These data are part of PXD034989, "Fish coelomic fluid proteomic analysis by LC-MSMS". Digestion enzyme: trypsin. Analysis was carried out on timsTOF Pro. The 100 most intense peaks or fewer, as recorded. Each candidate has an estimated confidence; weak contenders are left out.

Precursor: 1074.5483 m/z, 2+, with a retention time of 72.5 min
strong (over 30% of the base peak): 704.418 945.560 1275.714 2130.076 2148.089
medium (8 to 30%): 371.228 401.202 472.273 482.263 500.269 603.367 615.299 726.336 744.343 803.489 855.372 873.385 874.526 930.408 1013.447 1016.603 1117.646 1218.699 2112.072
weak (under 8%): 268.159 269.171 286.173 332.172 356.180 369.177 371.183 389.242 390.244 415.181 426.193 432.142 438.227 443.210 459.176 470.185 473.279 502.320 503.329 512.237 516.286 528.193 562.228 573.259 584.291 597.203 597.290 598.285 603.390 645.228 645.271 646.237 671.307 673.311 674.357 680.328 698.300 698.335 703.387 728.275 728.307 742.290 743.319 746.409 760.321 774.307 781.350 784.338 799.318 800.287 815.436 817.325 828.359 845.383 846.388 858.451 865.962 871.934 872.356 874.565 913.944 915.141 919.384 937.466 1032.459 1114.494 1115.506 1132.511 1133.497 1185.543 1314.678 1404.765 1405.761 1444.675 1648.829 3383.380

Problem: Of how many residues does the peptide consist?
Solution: Number of residues: 21.

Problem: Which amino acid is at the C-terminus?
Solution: Residue: lysine (K).

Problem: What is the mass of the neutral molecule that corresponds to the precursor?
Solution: Evaluating 2 × (m/z − 1.00728) gives 2147.082 Da.

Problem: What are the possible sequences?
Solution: {"ATLDVDEEGTTAAAVTTIEIK": 0.99}

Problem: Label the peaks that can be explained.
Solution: 389.242 -> y3, 502.320 -> y4, 603.367 -> y5, 704.418 -> y6, 803.489 -> y7, 874.526 -> y8, 945.560 -> y9, 1016.603 -> y10, 1117.646 -> y11, 1218.699 -> y12, 1275.714 -> y13, 1404.765 -> y14, 1648.829 -> y16, 286.173 -> b3, 401.202 -> b4, 500.269 -> b5, 615.299 -> b6, 744.343 -> b7, 873.385 -> b8, 930.408 -> b9, 1132.511 -> b11, 1444.675 -> b15, 371.228 -> y3-H2O, 482.263 -> b5-H2O, 597.290 -> b6-H2O, 726.336 -> b7-H2O, 855.372 -> b8-H2O, 1013.447 -> b10-H2O, 1114.494 -> b11-H2O, 1185.543 -> b12-H2O, 472.273 -> a5, 2148.089 -> parent, 459.176 -> int DVDE, 390.244 -> y3 iso1, 473.279 -> a5 iso1, 1115.506 -> b11-H2O iso1, 1405.761 -> y14 iso1

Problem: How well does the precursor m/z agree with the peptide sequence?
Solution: The calculated m/z equals 1074.5495; accordingly, the error equals -1.2 ppm.

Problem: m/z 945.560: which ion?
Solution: The m/z 945.560 peak is y9, meaning the last 9 residues (AAVTTIEIK), charge 1+.

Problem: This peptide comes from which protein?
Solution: Thyroxine-binding globulin (LOC109063184, A0A8C1XCG6, Cyprinus carpio), residues 347 to 367.

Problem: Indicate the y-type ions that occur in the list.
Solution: y3, y4, y5, y6, y7, y8, y9, y10, y11, y12, y13, y14 and y16.